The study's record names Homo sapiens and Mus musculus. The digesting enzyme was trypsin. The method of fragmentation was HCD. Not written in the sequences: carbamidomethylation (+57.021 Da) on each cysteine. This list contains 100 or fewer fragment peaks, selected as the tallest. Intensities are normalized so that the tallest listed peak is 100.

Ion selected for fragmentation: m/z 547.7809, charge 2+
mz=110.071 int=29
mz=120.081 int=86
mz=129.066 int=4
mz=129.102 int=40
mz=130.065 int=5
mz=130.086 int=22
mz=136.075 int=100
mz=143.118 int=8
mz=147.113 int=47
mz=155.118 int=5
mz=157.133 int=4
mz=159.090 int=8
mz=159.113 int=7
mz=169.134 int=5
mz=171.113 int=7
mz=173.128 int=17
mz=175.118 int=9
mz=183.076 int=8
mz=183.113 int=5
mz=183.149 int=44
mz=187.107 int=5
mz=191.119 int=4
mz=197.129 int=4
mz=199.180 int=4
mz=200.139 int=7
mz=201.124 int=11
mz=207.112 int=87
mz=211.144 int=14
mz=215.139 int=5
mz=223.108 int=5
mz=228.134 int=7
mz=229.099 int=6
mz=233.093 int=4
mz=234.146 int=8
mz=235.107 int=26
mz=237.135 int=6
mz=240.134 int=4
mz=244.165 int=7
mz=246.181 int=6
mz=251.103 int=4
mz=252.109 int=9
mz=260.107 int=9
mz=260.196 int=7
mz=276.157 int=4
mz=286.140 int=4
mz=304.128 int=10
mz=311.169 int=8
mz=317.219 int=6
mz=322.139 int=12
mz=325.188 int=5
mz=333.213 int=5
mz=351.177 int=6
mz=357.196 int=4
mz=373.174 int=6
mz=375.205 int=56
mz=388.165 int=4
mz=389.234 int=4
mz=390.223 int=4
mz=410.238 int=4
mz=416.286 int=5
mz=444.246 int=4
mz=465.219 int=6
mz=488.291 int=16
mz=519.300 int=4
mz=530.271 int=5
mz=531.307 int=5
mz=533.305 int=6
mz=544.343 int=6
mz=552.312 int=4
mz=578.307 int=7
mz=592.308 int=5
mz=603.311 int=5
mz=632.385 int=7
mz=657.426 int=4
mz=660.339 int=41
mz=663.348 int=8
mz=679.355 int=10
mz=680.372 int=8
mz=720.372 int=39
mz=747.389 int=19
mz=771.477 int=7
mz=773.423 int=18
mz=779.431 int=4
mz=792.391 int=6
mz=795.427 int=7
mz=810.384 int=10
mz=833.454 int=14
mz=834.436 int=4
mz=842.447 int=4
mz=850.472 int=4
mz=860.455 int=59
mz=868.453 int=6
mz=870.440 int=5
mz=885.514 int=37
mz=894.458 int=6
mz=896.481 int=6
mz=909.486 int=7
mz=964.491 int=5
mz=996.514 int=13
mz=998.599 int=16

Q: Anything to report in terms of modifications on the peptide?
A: No modification to report.

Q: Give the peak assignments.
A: 147.113 y1 +K, 375.205 y3 +PM, 488.291 y4 +L, 603.311 y5 +D, 660.339 y6 +G, 773.423 y7 +L, 860.455 y8 +S, 235.107 b2 +AY, 322.139 b3 +S, 129.102 y1-18, 130.086 y1-17, 357.196 y3-18, 842.447 y8-18, 304.128 b3-18, 207.112 a2, 286.140 int(LGD), 373.174 int(SLGD), 136.075 imm. Y

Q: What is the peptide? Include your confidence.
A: AYSLGDLPMK, secure, 99%